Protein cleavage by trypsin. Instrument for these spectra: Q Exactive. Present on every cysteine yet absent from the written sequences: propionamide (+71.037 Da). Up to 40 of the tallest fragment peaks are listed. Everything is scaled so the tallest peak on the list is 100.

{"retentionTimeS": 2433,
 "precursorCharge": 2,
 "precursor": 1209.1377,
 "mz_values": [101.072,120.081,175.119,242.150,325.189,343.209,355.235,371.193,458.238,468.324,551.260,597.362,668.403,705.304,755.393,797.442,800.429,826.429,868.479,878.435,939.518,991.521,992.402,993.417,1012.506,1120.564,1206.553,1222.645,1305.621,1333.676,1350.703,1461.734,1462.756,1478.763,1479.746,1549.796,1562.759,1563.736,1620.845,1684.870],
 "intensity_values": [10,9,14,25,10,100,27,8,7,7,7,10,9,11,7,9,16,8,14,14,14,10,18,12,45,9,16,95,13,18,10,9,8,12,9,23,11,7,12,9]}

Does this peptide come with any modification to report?
None to report.

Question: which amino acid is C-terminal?
It is arginine (R).

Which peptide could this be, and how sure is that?
LIQLEAEAAQQPLPDQTLDPAR, 98%

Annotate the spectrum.
343.209 [y3]; 1222.645 [y11]; 1012.506 [y9]; 355.235 [b3]; 1549.796 [y14]; 1333.676 [y12-NH3]; 800.429 [y7]; 868.479 [b8]; 175.119 [y1]; 939.518 [b9]; 1620.845 [y15]; 1478.763 [y13]; 1350.703 [y12]; 101.072 [Imm-Q]; 597.362 [b5]; 668.403 [b6]; 797.442 [b7]; 1461.734 [y13-NH3]; 371.193 [internal QLE]; 458.238 [y4]; 468.324 [b4]
Apparently also in the isolation window: LQTLGLTQGTVVTISAEGEDEQK [z=2] - 242.150 [b2]; 705.304 [y6]; 1206.553 [y11]; 1305.621 [y12]; 1562.759 [y15]